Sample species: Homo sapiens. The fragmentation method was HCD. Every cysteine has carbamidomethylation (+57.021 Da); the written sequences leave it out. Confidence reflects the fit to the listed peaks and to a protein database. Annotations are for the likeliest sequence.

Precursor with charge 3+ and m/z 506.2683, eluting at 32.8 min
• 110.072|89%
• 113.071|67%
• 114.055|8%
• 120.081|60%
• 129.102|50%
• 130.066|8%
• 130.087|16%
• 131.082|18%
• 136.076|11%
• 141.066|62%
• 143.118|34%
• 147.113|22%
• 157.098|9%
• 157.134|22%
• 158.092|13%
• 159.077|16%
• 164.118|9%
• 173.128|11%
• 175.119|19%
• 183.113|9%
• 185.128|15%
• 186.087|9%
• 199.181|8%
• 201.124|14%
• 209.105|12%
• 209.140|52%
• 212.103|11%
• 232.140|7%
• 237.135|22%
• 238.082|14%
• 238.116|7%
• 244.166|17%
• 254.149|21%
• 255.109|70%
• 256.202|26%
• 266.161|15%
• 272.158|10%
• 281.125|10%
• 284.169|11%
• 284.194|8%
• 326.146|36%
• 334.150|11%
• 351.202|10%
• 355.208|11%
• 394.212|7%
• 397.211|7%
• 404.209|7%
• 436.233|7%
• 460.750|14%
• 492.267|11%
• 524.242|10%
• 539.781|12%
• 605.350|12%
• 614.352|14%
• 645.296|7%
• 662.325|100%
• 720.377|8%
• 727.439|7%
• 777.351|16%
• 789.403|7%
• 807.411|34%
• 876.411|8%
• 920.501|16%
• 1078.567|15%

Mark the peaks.
| m/z | ion |
|---|---|
| 147.11 | y(1) |
| 284.17 | y(2) |
| 355.21 | y(3) |
| 492.27 | y(4) |
| 605.35 | y(5) |
| 720.38 | y(6) |
| 807.41 | y(7) |
| 404.21 | y(7)++ |
| 920.50 | y(8) |
| 460.75 | y(8)++ |
| 1078.57 | y(10) |
| 539.78 | y(10)++ |
| 141.07 | b(1) |
| 255.11 | b(2) |
| 326.15 | b(3) |
| 129.10 | y(1)-H2O |
| 130.09 | y(1)-NH3 |
| 266.16 | y(2)-H2O |
| 789.40 | y(7)-H2O |
| 238.08 | b(2)-NH3 |
| 113.07 | a(1) |
| 131.08 | internal-SA-CO |
| 157.13 | internal-AL-CO |
| 158.09 | internal-NA-CO |
| 159.08 | internal-SA |
| 173.13 | internal-LS-CO |
| 183.11 | internal-LS-H2O |
| 185.13 | internal-AL |
| 186.09 | internal-NA |
| 201.12 | internal-LS |
| 209.11 | internal-HA |
| 254.15 | internal-ALS-H2O |
| 272.16 | internal-ALS |
| 110.07 | immonium H |

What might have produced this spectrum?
{"(carb)-PNALSALSDLHAHK": "almost certain"}

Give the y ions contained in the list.
y1, y2, y3, y4, y5, y6, y7, y8 and y10.